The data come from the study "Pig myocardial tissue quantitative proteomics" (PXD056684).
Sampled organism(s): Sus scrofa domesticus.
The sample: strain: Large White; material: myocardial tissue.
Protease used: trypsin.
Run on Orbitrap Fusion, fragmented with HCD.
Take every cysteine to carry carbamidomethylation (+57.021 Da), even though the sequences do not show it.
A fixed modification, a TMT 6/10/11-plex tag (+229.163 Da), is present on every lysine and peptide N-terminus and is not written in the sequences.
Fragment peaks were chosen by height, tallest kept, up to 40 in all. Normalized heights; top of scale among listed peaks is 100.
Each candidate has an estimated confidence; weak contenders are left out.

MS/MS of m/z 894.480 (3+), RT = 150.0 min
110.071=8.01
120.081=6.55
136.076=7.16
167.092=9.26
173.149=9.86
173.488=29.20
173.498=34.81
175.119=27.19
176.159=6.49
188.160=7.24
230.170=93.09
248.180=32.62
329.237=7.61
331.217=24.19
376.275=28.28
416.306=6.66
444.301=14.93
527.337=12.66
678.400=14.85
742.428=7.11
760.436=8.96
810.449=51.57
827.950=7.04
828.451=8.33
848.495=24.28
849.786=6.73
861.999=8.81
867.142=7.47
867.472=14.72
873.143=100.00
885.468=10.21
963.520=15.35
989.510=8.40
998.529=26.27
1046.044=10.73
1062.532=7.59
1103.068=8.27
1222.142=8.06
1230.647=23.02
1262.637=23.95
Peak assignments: 175.119 = y1, 848.495 = y7, 963.520 = y8, 1262.637 = y11, 810.449 = y12^2, 989.510 = y15^2, 1046.044 = y16^2, 331.217 = b1, 444.301 = b2, 1062.532 = b7, 527.337 = b3-CH4SO, 998.529 = b7-CH4SO, 416.306 = a2, 873.143 = parent-CH4SO^3, 120.081 = immonium F, 230.170 = cleaved tag
Best hit: TLM(ox)LNEDKPSDDFSVVLQR
Estimated probability: 99%
Modified residues: oxidation on M3
Chemical formula: C111[13C]8H195N27[15N]2O38S
Calculated mass: 2680.4148 Da
Matched intensity: 59%
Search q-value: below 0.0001
Protein match: Sarcalumenin (SRL, F1RK48)
Location: 372-390
Protein's organism: Sus scrofa
Observed mass: 2680.418 Da